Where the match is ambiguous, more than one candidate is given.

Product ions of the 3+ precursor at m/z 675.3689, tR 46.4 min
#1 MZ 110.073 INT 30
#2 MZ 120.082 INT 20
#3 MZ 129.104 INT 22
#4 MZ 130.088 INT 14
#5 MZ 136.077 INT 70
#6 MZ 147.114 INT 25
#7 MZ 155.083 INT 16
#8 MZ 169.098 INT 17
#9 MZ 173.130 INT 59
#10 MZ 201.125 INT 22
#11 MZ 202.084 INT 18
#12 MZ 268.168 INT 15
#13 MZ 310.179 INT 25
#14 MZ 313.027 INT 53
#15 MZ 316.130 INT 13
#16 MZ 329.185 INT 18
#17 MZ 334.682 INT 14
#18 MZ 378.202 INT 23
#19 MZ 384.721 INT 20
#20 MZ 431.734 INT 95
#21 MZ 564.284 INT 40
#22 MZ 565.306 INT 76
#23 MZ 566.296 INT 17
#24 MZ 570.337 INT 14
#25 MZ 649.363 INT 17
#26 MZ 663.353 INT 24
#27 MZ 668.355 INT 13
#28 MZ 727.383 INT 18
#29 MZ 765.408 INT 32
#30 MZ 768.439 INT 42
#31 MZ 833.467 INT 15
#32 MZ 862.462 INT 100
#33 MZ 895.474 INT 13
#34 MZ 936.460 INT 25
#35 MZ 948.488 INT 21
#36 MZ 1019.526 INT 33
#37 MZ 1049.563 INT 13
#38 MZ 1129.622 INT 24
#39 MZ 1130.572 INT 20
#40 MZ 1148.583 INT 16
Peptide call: APMSNLLPAPGLPPHGQQAK
Estimated confidence: 90%
Also possible: none close
Backbone bonds with an ion: 8 of 19
Source protein: AT-rich interactive domain-containing protein 3B (ARID3B, Q8IVW6)
Taxon: Homo sapiens
Observed mass: 2023.085 Da
Residues whose order the peaks leave open: A1-P2, M3-L7, P8-A9, P10-G11, H15-A19
Identified fragments:
#1 MZ 110.073 INT 30 (imm(H))
#2 MZ 120.082 INT 20 (?)
#3 MZ 129.104 INT 22 (y1-H2O+)
#4 MZ 130.088 INT 14 (y1-NH3+)
#5 MZ 136.077 INT 70 (?)
#6 MZ 147.114 INT 25 (y1+)
#7 MZ 155.083 INT 16 (int PG)
#8 MZ 169.098 INT 17 (b2+)
#9 MZ 173.130 INT 59 (?)
#10 MZ 201.125 INT 22 (y2-NH3+)
#11 MZ 202.084 INT 18 (int SN)
#12 MZ 268.168 INT 15 (int PGL)
#13 MZ 310.179 INT 25 (?)
#14 MZ 313.027 INT 53 (?)
#15 MZ 316.130 INT 13 (?)
#16 MZ 329.185 INT 18 (y3-NH3+)
#17 MZ 334.682 INT 14 (y6++)
#18 MZ 378.202 INT 23 (?)
#19 MZ 384.721 INT 20 (?)
#20 MZ 431.734 INT 95 (y8++)
#21 MZ 564.284 INT 40 (?)
#22 MZ 565.306 INT 76 (y11++)
#23 MZ 566.296 INT 17 (?)
#24 MZ 570.337 INT 14 (?)
#25 MZ 649.363 INT 17 (y13++)
#26 MZ 663.353 INT 24 (?)
#27 MZ 668.355 INT 13 (y6+)
#28 MZ 727.383 INT 18 (b7+)
#29 MZ 765.408 INT 32 (y7+)
#30 MZ 768.439 INT 42 (?)
#31 MZ 833.467 INT 15 (?)
#32 MZ 862.462 INT 100 (y8+)
#33 MZ 895.474 INT 13 (b9+)
#34 MZ 936.460 INT 25 (?)
#35 MZ 948.488 INT 21 (?)
#36 MZ 1019.526 INT 33 (?)
#37 MZ 1049.563 INT 13 (b11+)
#38 MZ 1129.622 INT 24 (y11+)
#39 MZ 1130.572 INT 20 (?)
#40 MZ 1148.583 INT 16 (?)

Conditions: This sample is of Homo sapiens origin. Fragmentation used: HCD.